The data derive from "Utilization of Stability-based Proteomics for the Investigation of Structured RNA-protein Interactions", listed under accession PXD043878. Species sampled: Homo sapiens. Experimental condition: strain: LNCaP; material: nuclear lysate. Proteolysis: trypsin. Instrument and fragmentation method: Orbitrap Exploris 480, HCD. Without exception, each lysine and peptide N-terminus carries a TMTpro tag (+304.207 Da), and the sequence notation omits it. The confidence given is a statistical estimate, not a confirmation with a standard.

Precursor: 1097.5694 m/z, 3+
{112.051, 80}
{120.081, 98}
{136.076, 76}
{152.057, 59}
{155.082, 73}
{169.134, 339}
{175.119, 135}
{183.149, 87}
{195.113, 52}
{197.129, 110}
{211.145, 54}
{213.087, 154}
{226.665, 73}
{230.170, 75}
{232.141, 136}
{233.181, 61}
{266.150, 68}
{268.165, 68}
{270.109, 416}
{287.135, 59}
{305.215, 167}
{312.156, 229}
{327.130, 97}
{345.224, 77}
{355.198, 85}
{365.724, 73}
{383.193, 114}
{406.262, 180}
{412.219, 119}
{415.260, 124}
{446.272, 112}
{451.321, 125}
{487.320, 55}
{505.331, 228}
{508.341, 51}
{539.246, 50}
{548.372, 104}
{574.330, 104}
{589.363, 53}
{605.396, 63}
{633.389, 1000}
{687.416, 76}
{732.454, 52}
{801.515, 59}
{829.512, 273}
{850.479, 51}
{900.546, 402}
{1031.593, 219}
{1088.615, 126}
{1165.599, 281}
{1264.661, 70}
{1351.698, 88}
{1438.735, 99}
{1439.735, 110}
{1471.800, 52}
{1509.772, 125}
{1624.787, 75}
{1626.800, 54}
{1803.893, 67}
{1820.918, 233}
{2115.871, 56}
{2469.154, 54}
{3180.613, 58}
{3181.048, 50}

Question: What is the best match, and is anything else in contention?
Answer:
- TVQPVAMGPDGLPVDASSVSNNYIQTLGR, confident

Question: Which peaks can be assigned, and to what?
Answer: 136.076 imm. Y | 155.082 GP internal | 169.134 PV-CO internal | 175.119 y1 | 183.149 LP-CO internal | 197.129 PV internal | 211.145 LP internal | 213.087 PD internal | 232.141 y2 | 268.165 PVA internal | 270.109 GPD internal | 305.215 tag ion | 312.156 PVD internal | 327.130 GPDG internal | 345.224 y3 | 383.193 PDGL internal | 406.262 b1 | 446.272 y4 | 487.320 b2-H2O | 505.331 b2 | 574.330 y5 | 605.396 a3 | 633.389 b3 | 687.416 y6 | 801.515 a5 | 829.512 b5 | 850.479 y7 | 900.546 b6 | 1031.593 b7 | 1088.615 b8 | 1165.599 y10 | 1264.661 y11 | 1351.698 y12 | 1438.735 y13 | 1439.735 y13 M+1 | 1509.772 y14 | 1624.787 y15 | 1803.893 y17-NH3 | 1820.918 y17

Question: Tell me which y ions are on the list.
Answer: y1, y2, y3, y4, y5, y6, y7, y10, y11, y12, y13, y14, y15 and y17.